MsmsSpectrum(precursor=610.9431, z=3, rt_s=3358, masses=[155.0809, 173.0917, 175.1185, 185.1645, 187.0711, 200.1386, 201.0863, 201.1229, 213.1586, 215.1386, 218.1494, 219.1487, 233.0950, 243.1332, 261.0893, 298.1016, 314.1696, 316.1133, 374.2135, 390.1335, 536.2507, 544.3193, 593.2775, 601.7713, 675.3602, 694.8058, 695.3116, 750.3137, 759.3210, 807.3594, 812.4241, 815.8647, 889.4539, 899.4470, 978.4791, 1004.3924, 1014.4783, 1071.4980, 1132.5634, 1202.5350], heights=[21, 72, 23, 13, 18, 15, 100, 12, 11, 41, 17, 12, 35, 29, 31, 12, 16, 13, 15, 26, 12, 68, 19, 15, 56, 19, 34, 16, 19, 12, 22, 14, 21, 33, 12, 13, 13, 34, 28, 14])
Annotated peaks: y1 +R = 175.1185; y3 +QA = 374.2135; y5 +GL = 544.3193; y6 +M = 675.3602; y7 +H = 812.4241; y8 +S = 899.4470; y9 +D = 1014.4783; y10 +G = 1071.4980; y10 2+ = 536.2507; y11 +M = 1202.5350; y11 2+ = 601.7713; y13 2+ +GE = 694.8058; y14 2+ +E = 759.3210; y15 2+ +I = 815.8647; b2 +AE = 201.0863; b3 +I = 314.1696; y14-H2O 2+ = 750.3137; y15-NH3 2+ = 807.3594; a2 = 173.0917; int(EG) = 187.0711; int(EI-CO) = 215.1386; int(EM-CO) = 233.0950; int(EI) = 243.1332; int(EM) = 261.0893; int(EGE-H2O) = 298.1016; int(EGE) = 316.1133
Peptide candidates:
* AEIEGEMGDSHMGLQAR | 0.99
Theoretical neutral mass: 1829.8036 Da
Precursor mass error: +2.1 ppm
Explained intensity: 75%
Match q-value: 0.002
Observed mass: 1829.807 Da
Order not fixed by the main ion series: A1-E2, G5-E6, G13-L14, Q15-A16

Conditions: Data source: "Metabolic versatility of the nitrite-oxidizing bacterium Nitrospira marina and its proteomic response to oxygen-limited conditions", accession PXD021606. This sample is of Nitrospira marina Nb-295 origin. Filtered fixed cells lysed in SDS buffer; tube-gel trypsin digestion with reduction/alkylation; nanoLC C18 160 min gradient on Q Exactive Orbitrap, data-dependent top 15 MS/MS, m/z 380-1580. The sample: strain: Nb-295; material: cells. The peptides come from proteins digested with trypsin. Acquisition was done on Q Exactive.